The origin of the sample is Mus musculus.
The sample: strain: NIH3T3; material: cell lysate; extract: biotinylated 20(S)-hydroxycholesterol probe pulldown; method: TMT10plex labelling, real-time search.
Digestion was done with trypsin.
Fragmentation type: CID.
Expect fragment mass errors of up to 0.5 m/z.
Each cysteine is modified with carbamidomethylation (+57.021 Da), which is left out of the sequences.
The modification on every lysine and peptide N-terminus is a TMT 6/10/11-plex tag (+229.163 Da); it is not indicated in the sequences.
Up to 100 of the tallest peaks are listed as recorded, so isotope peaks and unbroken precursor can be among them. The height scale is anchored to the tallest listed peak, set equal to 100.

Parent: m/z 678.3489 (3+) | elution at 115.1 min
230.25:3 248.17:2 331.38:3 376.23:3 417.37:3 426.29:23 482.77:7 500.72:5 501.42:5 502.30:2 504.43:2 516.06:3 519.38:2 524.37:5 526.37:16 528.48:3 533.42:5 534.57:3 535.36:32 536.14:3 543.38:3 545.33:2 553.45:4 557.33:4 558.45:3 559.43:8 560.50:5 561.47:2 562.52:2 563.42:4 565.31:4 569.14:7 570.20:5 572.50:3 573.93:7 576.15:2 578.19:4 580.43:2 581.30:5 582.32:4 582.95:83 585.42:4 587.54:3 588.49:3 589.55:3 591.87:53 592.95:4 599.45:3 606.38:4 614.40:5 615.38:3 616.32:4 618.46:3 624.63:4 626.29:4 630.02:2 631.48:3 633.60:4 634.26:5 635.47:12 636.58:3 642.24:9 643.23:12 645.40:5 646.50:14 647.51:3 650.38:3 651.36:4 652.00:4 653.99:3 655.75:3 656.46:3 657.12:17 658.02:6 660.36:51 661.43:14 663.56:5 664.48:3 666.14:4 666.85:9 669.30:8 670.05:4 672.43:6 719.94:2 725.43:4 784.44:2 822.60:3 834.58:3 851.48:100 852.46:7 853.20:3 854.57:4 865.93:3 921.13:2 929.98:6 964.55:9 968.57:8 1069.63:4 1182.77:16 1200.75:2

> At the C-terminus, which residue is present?
R (arginine).

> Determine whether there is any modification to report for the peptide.
None to report.

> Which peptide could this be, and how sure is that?
* TPPSLENTLPQCYQR, 99%

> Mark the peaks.
626.29 y4, 851.48 y6, 426.29 y6++, 964.55 y7, 331.38 b1, 725.43 b5, 854.57 b6, 968.57 b7, 1069.63 b8, 535.36 b8++, 1182.77 b9, 591.87 b9++, 526.37 b8-H2O++, 582.95 b9-H2O++, 852.46 y6 13C

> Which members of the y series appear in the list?
y4, y6 and y7.